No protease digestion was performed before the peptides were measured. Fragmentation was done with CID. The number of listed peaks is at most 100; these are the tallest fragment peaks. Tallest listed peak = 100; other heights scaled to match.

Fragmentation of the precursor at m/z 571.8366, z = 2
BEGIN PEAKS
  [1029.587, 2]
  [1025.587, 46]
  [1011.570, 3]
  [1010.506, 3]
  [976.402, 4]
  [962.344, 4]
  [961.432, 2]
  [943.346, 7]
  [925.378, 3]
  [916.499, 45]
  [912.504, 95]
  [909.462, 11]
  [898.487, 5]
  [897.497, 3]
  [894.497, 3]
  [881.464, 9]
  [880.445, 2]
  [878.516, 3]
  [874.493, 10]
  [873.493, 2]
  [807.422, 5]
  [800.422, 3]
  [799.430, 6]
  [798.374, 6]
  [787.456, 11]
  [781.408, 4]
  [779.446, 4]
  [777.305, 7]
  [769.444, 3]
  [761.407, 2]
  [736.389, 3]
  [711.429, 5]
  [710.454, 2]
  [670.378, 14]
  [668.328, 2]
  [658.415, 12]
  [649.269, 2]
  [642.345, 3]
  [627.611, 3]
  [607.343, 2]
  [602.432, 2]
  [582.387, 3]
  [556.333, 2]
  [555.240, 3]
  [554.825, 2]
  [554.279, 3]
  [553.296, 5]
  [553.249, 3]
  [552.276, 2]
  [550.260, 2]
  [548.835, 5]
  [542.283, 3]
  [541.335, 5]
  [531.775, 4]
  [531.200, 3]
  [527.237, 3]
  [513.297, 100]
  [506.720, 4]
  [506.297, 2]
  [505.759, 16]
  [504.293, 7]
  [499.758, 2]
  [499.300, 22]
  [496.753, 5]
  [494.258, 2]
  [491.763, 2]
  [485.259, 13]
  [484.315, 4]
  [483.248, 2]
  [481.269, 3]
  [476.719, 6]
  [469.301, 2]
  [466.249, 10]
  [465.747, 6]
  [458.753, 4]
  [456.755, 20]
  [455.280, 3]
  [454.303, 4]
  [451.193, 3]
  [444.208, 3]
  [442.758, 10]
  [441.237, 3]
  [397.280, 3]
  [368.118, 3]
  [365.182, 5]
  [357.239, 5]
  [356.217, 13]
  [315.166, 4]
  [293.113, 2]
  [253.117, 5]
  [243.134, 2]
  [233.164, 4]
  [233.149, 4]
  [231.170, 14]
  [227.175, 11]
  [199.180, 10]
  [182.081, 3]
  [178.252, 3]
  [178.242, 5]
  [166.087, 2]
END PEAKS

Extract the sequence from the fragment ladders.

Neutral mass 1141.659 Da (precursor m/z 571.8366, 2+).

y series from the C-terminal end, starting value H2O + H+ (19.018):
y2 231.170: +212.152 = a gap that could be L/I + V
y ion 658.415: +427.245 = residues left unassigned
y ion 787.456: +129.041 = E
y ion 916.499: +129.043 = E
y ion 1029.587: +113.088 = L/I
How far from the last y ion to MH+? 113.08 = L/I

b ladder, starting at 1.007 for a proton, read from the N-terminus:
b2 227.175: +226.168 = a gap consistent with L/I + L/I
b3 356.217: +129.042 = E
b4 485.259: +129.042 = E
b5 542.283: +57.024 = G
b6 670.378: +128.095 = K
b8 912.504: +242.126 = a gap that could be E + L/I, or K + N
b9 1025.587: +113.083 = L/I
Going from the last b ion to the whole peptide (MH+ minus water): 99.07 = V

Result: LLEEGK<gap 242.126>LV, incomplete where a mass is shown. L = Leu or Ile.

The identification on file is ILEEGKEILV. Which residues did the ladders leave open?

242.126 Da is EI, whose residues add up to 242.127.
Whole peptide: calculated 1141.659 Da, measured 1141.659.

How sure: 0.99
Assigned peaks: y_2+ 231.170, y_6+ 658.415, y_7+ 787.456, y_8+ 916.499, y_8++ 458.753, y_9+ 1029.587, b_2+ 227.175, b_3+ 356.217, b_4+ 485.259, b_5+ 542.283, b_6+ 670.378, b_8+ 912.504, b_8++ 456.755, b_9+ 1025.587, b_9++ 513.297, y_7-H2O+ 769.444, y_8-H2O+ 898.487, y_9-H2O+ 1011.570, b_7-H2O+ 781.408, b_8-H2O+ 894.497, b_9-H2O++ 504.293, a_2+ 199.180, LE internal 243.134, EGK internal 315.166, EEGK internal 444.208, KEIL internal 484.315